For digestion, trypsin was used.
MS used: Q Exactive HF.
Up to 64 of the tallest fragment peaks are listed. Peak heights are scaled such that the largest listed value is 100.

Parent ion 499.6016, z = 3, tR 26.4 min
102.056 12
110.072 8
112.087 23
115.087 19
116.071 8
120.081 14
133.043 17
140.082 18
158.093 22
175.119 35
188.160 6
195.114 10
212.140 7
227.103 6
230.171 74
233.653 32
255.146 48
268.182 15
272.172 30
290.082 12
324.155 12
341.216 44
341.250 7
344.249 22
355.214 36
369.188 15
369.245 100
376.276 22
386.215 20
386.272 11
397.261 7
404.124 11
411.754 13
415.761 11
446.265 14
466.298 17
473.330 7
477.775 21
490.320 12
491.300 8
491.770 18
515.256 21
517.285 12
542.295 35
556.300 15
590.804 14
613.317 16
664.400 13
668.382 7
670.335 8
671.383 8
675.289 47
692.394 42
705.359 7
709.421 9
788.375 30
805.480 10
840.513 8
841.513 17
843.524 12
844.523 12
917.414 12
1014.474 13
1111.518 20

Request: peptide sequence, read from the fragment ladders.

In neutral form, the 3+ precursor at m/z 499.6016 has a mass of 1495.783 Da.

From a start of water plus a proton (19.018), the y ions read from the C-terminal end:
y1 175.119: +156.101 = R
y2 272.172: +97.053 = P
y3 386.215: +114.043 = N
y4 515.256: +129.041 = E
y5 675.289: +160.033 = C(+57.02)
y6 788.375: +113.086 = L/I
y7 917.414: +129.039 = E
y8 1014.474: +97.060 = P
y9 1111.518: +97.044 = P
From the end of the y ladder to the whole peptide (MH+): 385.27 = R with the terminal +229.16

With a proton (1.007) as the starting point, the b ladder from the N-terminus reads:
b1 386.272: +385.265 = R with the terminal +229.16
b? 709.421: +323.149 = a mass that would fit H + W

The sequence assigned to this spectrum is [TMT6plex]-RPPEIC[Carbamidomethyl]ENPR, and its computed mass is 1495.777 Da. The steps do not tell L from I, so the letters chosen there are not shown by the ladders.

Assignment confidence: 0.99
Peak annotations:
175.119  y1 +R
272.172  y2 +P
386.215  y3 +N
515.256  y4 +E
675.289  y5 +C[Carbamidomethyl]
788.375  y6 +I
917.414  y7 +E
1014.474  y8 +P
1111.518  y9 +P
386.272  b1 +[TMT6plex]-R
709.421  b4 +PPE
355.214  b4++
411.754  b5++ +I
491.770  b6++ +C[Carbamidomethyl]
613.317  b8++ +EN
158.093  y1-NH3
255.146  y2-NH3
369.188  y3-NH3
466.298  b2-NH3
233.653  b2-NH3++
692.394  b4-NH3
805.480  b5-NH3
195.114  int. PP
227.103  int. PE
290.082  int. C[Carbamidomethyl]E
324.155  int. PPE
404.124  int. C[Carbamidomethyl]EN
102.056  immonium E
112.087  immonium R-NH3
133.043  immonium C(cam)
230.171  intact tag